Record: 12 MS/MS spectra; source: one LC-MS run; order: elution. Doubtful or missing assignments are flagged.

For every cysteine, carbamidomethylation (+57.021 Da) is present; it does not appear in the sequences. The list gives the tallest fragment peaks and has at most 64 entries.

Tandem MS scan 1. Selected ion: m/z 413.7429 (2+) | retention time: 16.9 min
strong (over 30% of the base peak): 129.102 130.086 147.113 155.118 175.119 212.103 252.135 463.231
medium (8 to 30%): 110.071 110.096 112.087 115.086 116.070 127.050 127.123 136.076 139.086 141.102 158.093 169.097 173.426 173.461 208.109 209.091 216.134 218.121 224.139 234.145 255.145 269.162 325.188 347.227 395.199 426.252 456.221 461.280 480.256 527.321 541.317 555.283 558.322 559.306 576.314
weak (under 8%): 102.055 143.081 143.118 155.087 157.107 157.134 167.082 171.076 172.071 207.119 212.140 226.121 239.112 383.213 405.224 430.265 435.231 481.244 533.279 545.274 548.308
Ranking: {"(+26)-KNPNLSK": "probable"}
Modifications: an acetaldehyde adduct on the N-terminus
Calculated monoisotopic mass: 825.4709 Da
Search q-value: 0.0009
From protein: 26S proteasome non-ATPase regulatory subunit 8 (Psmd8, Q9CX56)
Species: Mus musculus
Peak assignments: {"y1-18": 129.102, "b1": 155.118, "b4-17": 463.231, "y1-17": 130.086, "b2-17": 252.135, "y1": 147.113, "y2": 234.145, "y5": 558.322, "b2": 269.162, "b4": 480.256, "internal-PNL": 325.188, "a1": 127.123, "y2-18": 216.134, "b5-17": 576.314, "y3": 347.227, "parent-17^2": 405.224}

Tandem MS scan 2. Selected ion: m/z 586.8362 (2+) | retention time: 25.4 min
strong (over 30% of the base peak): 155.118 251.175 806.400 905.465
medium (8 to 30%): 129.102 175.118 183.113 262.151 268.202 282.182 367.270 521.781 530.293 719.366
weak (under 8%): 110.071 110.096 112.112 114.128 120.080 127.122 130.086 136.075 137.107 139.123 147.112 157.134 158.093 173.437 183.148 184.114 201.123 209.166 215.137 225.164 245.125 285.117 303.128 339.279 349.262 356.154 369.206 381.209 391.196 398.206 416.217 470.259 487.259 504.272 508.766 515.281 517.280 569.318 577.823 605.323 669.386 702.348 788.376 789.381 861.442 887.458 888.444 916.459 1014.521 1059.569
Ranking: {"(+26)-IKVSNTLESR": "likely"}
Peak assignments: {"y8": 905.465, "b2-17": 251.175, "y7": 806.400, "y2": 262.151, "b2": 268.202, "y1": 175.118, "y6": 719.366, "b3": 367.270, "a1": 112.112, "y5": 605.323, "y8-17": 888.444, "y8-18": 887.458, "y7-17": 789.381, "y4": 504.272, "b3-18": 349.262, "y3": 391.196, "y1-17": 158.093, "y7-18": 788.376, "y2-17": 245.125, "y6-17": 702.348, "a3": 339.279, "internal-SNT": 303.128, "parent-18^2": 577.823, "y9-17^2": 508.766, "b6": 669.386, "internal-TL": 215.137, "internal-SNT-18": 285.117, "y9^2": 517.280}

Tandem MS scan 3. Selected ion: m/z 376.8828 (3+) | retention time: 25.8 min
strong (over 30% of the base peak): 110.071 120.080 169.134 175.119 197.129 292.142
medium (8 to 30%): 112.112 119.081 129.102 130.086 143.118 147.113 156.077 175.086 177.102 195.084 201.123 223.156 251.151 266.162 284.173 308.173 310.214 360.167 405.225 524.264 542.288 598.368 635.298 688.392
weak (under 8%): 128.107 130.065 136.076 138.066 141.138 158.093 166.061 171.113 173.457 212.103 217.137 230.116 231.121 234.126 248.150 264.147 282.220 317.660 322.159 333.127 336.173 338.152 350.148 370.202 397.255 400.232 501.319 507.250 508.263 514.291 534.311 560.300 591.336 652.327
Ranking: {"(+26)-IGIMPGHIHK": "probable"}
Modifications: an acetaldehyde adduct on the N-terminus
Calculated monoisotopic mass: 1127.6274 Da
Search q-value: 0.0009
From protein: Succinate--CoA ligase [ADP/GDP-forming] subunit alpha, mitochondrial (Suclg1, Q9WUM5)
Species: Mus musculus
Peak assignments: {"a2": 169.134, "b2": 197.129, "Imm-H": 110.071, "internal-PGH": 292.142, "y1-18": 129.102, "y2-18": 266.162, "b3": 310.214, "y2": 284.173, "internal-HI": 251.151, "internal-PGHI": 405.225, "a1": 112.112, "y1-17": 130.086, "y1": 147.113, "internal-GI-28": 143.118, "internal-HI-28": 223.156, "y6": 688.392, "internal-GHI": 308.173, "internal-PGHIH": 542.288, "y5": 591.336, "y3": 397.255, "a3": 282.220, "internal-GI": 171.113, "y4": 534.311}

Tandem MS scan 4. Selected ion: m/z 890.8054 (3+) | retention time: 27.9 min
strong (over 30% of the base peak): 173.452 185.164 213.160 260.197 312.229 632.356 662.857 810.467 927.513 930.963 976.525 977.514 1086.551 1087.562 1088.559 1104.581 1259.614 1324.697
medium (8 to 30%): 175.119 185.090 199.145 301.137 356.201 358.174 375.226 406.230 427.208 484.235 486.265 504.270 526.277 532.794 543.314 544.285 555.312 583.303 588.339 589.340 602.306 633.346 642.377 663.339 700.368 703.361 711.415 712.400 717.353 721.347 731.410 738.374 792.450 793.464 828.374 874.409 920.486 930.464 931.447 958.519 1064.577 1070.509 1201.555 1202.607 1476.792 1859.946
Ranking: {"GPLTDVKVPSAESGGGLQSSAVKEDLK picked at isotope +1": "probable"}
Modifications: none
Calculated monoisotopic mass: 2668.3919 Da
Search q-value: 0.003
From protein: MICOS complex subunit Mic25 (Chchd6, Q91VN4)
Species: Mus musculus
Peak assignments: {"y10-17 isotope": 1088.559, "y10-17": 1087.562, "y9": 976.525, "b8": 810.467, "y2": 260.197, "y10": 1104.581, "y19^2 isotope": 930.963, "b10-17": 977.514, "y5": 632.356, "y19^2": 930.464, "y3": 375.226, "y4-18": 486.265, "b5": 484.235, "y10-17^2": 544.285, "b6": 583.303, "b7^2": 356.201, "y9-18": 958.519, "b8-18": 792.450, "y4": 504.270, "a6": 555.312, "b7": 711.415, "y19": 1859.946, "y15^2": 738.374}

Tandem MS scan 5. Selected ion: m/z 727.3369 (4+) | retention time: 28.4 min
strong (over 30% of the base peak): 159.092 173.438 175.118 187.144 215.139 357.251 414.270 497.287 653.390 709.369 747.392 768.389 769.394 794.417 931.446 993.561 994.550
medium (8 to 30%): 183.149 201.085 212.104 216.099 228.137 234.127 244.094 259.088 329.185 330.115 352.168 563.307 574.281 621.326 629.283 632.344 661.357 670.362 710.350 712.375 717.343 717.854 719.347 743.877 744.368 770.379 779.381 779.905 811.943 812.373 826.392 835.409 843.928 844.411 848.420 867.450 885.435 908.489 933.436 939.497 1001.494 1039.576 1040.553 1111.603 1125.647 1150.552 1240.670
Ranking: {"TLNFNEEGDAEEAM(ox)VDNW(ox)RPAQPLK": "unlikely"}
Peak assignments: {"a2": 187.144, "y3": 357.251, "y8-17": 994.550, "b2": 215.139, "y6": 653.390, "Imm-W": 159.092, "b6": 719.347, "y11-18^2": 661.357, "internal-GDA": 244.094, "y11^2": 670.362, "y14-17^2": 835.409, "y14^2": 843.928, "y9^2": 563.307, "y13-18^2": 770.379, "y12^2": 743.877, "y13^2": 779.381, "b3": 329.185}

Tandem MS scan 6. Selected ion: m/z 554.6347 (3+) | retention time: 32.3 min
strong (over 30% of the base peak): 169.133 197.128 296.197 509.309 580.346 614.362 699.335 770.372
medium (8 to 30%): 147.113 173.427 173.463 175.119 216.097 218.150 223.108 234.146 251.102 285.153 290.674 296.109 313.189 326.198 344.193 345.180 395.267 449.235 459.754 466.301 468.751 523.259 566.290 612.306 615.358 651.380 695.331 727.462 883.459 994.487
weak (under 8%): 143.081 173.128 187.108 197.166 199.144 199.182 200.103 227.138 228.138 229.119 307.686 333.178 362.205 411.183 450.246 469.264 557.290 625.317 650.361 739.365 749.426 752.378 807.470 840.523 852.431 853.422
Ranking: {"(+26)-AVVVNAAQLASYSQSK": "probable"}
Modifications: an acetaldehyde adduct on the N-terminus
Calculated monoisotopic mass: 1660.8784 Da
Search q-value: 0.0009
From protein: Mitochondrial 2-oxoglutarate/malate carrier protein (Slc25a11, Q9CR62)
Species: Mus musculus
Peak assignments: {"b6": 580.346, "b3": 296.197, "b2": 197.128, "a2": 169.133, "y7": 770.372, "b5": 509.309, "y6": 699.335, "y4": 449.235, "b4": 395.267, "y8": 883.459, "y1": 147.113, "y2": 234.146, "b7": 651.380, "y5": 612.306, "internal-VVN": 313.189, "y3-17": 345.180, "y9-17": 994.487, "internal-SQ": 216.097, "internal-SY": 251.102, "internal-SY-28": 223.108, "y3-18": 344.193, "y3": 362.205, "internal-AA": 143.081, "internal-AQ": 200.103, "y12-18^2": 625.317, "internal-VV": 199.144}

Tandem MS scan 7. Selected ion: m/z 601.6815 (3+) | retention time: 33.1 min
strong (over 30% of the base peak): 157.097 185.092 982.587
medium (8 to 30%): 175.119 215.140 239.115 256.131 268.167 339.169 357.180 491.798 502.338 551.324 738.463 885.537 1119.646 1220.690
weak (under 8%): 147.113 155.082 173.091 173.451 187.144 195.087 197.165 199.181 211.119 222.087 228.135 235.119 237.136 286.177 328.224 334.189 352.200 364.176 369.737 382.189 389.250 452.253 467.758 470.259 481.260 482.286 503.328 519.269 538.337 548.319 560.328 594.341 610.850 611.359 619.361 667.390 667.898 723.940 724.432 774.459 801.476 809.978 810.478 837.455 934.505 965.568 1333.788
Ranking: {"(+26)-SAATLITHPFHVITLR": "likely"}
Peak assignments: {"y8": 982.587, "a2": 157.097, "b2": 185.092, "b3": 256.131, "b4-18": 339.169, "y10": 1220.690, "y6": 738.463, "y9": 1119.646, "internal-ATL-18": 268.167, "internal-TH": 239.115, "y8^2": 491.798, "y7": 885.537, "y4": 502.338, "y9-18^2": 551.324, "internal-TL": 215.140, "b4": 357.180, "y1": 175.119, "y14^2 isotope": 810.478, "y13^2": 774.459, "y6^2": 369.737, "internal-AT-18": 155.082, "internal-TL-28": 187.144, "y9^2": 560.328, "y12^2": 723.940, "b5-18": 452.253, "y14^2": 809.978, "y11^2 isotope": 667.898, "y11^2": 667.390, "y10^2": 610.850, "internal-HPF": 382.189, "internal-ITH": 352.200, "y8-17": 965.568, "internal-TH-28": 211.119, "internal-HP": 235.119, "internal-ITH-18": 334.189, "internal-PFHV": 481.260, "a3": 228.135, "y3": 389.250, "internal-PFHVI": 594.341, "internal-TLI": 328.224, "y14-17^2": 801.476, "b5": 470.259, "internal-ATL": 286.177, "y11": 1333.788, "internal-AT": 173.091, "internal-HV": 237.136}

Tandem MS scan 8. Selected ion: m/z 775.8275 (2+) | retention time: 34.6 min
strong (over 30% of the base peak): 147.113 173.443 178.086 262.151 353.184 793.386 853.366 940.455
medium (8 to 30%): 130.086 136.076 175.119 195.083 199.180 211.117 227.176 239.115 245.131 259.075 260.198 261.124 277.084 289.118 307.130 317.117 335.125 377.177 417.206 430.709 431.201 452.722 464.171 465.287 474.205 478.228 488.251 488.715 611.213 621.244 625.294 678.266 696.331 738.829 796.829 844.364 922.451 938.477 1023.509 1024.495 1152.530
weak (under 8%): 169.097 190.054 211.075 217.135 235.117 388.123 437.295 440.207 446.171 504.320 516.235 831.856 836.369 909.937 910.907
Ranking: {"(ac)-YEEM(ox)FPAFTDSR": "probable"}
Modifications: acetylation on the N-terminus and oxidation on M4
Calculated monoisotopic mass: 1549.6395 Da
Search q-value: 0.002
From protein: Beta-soluble NSF attachment protein (Napb, P28663)
Species: Mus musculus
Peak assignments: {"y7": 793.386, "y2": 262.151, "a1": 178.086, "y8": 940.455, "a2": 307.130, "b3": 464.171, "b2": 335.125, "Imm-Y": 136.076, "y10-64": 1152.530, "b2-18": 317.117, "b4": 611.213, "y6": 696.331, "y1": 175.119, "y4": 478.228, "y8-18": 922.451, "y5": 625.294, "y3": 377.177}

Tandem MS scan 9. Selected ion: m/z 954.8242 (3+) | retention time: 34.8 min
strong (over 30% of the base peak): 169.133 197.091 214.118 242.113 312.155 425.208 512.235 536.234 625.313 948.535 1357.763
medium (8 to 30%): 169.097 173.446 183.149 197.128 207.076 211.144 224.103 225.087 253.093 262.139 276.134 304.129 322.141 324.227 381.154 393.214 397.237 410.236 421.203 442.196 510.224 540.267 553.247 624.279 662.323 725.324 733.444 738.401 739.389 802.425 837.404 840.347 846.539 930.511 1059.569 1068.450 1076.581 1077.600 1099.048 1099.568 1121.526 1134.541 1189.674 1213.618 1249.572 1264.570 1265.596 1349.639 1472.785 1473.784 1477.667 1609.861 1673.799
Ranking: {"(+26)-QSPVDIDTATAQHDPALQPLLISYDK": "likely"}
Peak assignments: {"y8": 948.535, "y4": 512.235, "a2": 214.118, "internal-PVD": 312.155, "b2": 242.113, "y12": 1357.763, "y5": 625.313, "internal-PV-28": 169.133, "y3": 425.208, "b5-17": 536.234, "y6": 738.401, "b3-17": 322.141, "y2": 262.139, "internal-PLL": 324.227, "b2-17": 225.087, "b2-18": 224.103, "internal-PL": 211.144, "internal-PVDID": 540.267, "y13 isotope": 1473.784, "internal-HD": 253.093, "y13": 1472.785, "internal-PALQ": 410.236, "b4-17": 421.203, "y14": 1609.861, "y9-17": 1059.569, "y9": 1076.581, "internal-PV": 197.128, "b16": 1673.799, "internal-PA": 169.097, "internal-PL-28": 183.149, "b16^2": 837.404, "y10": 1189.674, "y20^2": 1099.048, "y8-18": 930.511}

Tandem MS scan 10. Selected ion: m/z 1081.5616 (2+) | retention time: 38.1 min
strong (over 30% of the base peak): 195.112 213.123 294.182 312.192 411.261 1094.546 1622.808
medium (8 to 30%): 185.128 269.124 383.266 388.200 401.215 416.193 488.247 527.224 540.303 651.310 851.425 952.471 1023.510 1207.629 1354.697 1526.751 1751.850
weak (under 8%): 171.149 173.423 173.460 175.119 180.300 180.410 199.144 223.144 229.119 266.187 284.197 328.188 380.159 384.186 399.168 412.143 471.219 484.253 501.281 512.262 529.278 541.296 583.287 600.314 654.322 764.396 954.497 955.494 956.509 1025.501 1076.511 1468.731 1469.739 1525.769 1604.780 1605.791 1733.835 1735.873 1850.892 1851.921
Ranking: {"(+26)-VSVVEPGNFIAATSLYSPER": "probable"}
Modifications: an acetaldehyde adduct on the N-terminus
Calculated monoisotopic mass: 2161.1055 Da
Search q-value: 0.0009
From protein: D-beta-hydroxybutyrate dehydrogenase, mitochondrial (Bdh1, Q80XN0)
Species: Mus musculus
Peak assignments: {"y15": 1622.808, "b3": 312.192, "b3-18": 294.182, "b2-18": 195.112, "y10": 1094.546, "b2": 213.123, "b4": 411.261, "y11": 1207.629, "y9": 1023.510, "internal-PGNF": 416.193, "y8": 952.471, "y4": 488.247, "y16": 1751.850, "a2": 185.128, "internal-PGN": 269.124, "y7": 851.425, "y12": 1354.697, "b5": 540.303, "y3": 401.215, "a4": 383.266, "y5": 651.310, "y1": 175.119, "internal-PGNFI": 529.278, "y14": 1525.769, "y15-17": 1605.791, "y6": 764.396, "y3-17": 384.186, "internal-VE": 229.119, "internal-VV": 199.144, "internal-VVE": 328.188, "y13 isotope": 1469.739, "a3": 284.197, "y13": 1468.731, "y16-18": 1733.835, "b9": 955.494, "internal-PGNFIA": 600.314, "internal-VV-28": 171.149, "y4-17": 471.219}

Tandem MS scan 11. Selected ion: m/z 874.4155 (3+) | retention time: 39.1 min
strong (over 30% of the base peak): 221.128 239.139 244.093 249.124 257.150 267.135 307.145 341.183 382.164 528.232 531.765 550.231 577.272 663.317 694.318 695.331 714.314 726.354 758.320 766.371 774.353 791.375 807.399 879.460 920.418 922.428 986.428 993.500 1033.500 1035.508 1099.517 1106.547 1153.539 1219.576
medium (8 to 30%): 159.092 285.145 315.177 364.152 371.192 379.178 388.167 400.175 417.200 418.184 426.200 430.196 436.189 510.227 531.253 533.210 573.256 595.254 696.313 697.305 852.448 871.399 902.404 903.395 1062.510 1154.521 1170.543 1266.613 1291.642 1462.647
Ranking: {"(+26)-KADPQEAINCLNAAIDIYTDM(ox)GR": "likely"}
Peak assignments: {"y8-64": 922.428, "b13^2": 726.354, "b8": 879.460, "y8": 986.428, "y9-64": 1035.508, "b10^2": 577.272, "y6": 758.320, "b6": 695.331, "y6-64": 694.318, "b7": 766.371, "b3": 341.183, "y9": 1099.517, "b9": 993.500, "y10-64": 1106.547, "b10": 1153.539, "y7-64": 807.399, "y7": 871.399, "y3-64": 315.177, "y10": 1170.543, "y5": 595.254, "y3": 379.178, "internal-INC": 388.167, "internal-AAID": 371.192, "y5-64": 531.253, "b11": 1266.613, "internal-PQEA": 426.200}

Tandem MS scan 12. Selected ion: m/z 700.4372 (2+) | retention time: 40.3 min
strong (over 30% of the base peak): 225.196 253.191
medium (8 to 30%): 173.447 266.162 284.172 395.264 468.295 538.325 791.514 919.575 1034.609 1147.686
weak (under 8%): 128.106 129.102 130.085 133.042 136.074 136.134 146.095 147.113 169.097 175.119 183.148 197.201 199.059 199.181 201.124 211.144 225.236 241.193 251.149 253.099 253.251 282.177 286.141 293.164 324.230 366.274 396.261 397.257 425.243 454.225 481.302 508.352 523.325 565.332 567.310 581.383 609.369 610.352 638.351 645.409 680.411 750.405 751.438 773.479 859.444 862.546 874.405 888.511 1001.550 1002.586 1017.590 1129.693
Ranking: {"(+26)-LLLDGAPLIAIHK": "probable"}
Modifications: an acetaldehyde adduct on the N-terminus
Calculated monoisotopic mass: 1398.8599 Da
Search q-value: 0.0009
From protein: Haloacid dehalogenase-like hydrolase domain-containing protein 2 (Hdhd2, Q3UGR5)
Species: Mus musculus
Peak assignments: {"a2": 225.196, "b2": 253.191, "y7": 791.514, "y11": 1147.686, "y2": 284.172, "y10": 1034.609, "b5": 538.325, "y4": 468.295, "y9": 919.575, "y2-18": 266.162, "internal-APLI": 395.264, "y3": 397.257, "internal-PL": 211.144, "b4": 481.302, "internal-PLIAI": 508.352, "y1-18": 129.102, "b6": 609.369, "y5": 581.383, "internal-PLIAIH": 645.409, "internal-PLI": 324.230, "y7^2": 396.261, "b3": 366.274, "y8": 862.546, "internal-IH": 251.149, "internal-PL-28": 183.148, "y1": 147.113, "internal-LDG": 286.141, "y1-17": 130.085, "internal-AP": 169.097}

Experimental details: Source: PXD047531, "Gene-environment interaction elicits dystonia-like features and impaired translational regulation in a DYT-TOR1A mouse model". The sample comes from Mus musculus. Tissue lysed in RIPA buffer, acetone precipitated, reduced and alkylated, separated by SDS-PAGE, each lane cut into 15 slices and digested in-gel with trypsin; nanoLC-MS/MS on Orbitrap Fusion, 30 min C18 gradient, HCD, data-dependent label-free acquisition. The protease here was trypsin. Fragmentation by HCD; spectra measured on Orbitrap Fusion.